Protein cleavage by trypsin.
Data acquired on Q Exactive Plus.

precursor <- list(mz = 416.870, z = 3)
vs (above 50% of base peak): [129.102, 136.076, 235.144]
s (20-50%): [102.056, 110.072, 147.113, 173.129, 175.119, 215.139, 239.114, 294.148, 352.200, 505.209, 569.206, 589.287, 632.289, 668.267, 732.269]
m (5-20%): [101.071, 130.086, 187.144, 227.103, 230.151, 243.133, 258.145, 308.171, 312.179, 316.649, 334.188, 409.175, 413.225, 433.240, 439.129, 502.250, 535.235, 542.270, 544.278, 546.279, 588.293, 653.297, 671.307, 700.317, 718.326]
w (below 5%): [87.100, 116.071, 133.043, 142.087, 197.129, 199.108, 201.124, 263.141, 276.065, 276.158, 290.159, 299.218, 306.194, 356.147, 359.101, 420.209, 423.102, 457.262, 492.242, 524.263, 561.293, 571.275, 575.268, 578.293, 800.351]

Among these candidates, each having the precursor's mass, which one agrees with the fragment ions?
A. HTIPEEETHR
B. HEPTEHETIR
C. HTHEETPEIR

HTIPEEETHR (A). Matched fragment ions of the b and y series: 9 for A, 1 for B and 4 for C.

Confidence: near certain
Fragment annotation:
mz,ion
175.119,y1 +R
312.179,y2 +H
413.225,y3 +T
542.270,y4 +E
671.307,y5 +E
800.351,y6 +E
239.114,b2 +HT
352.200,b3 +I
578.293,b5 +PE
524.263,y4-H2O
653.297,y5-H2O
334.188,b3-H2O
102.056,imm. E
110.072,imm. H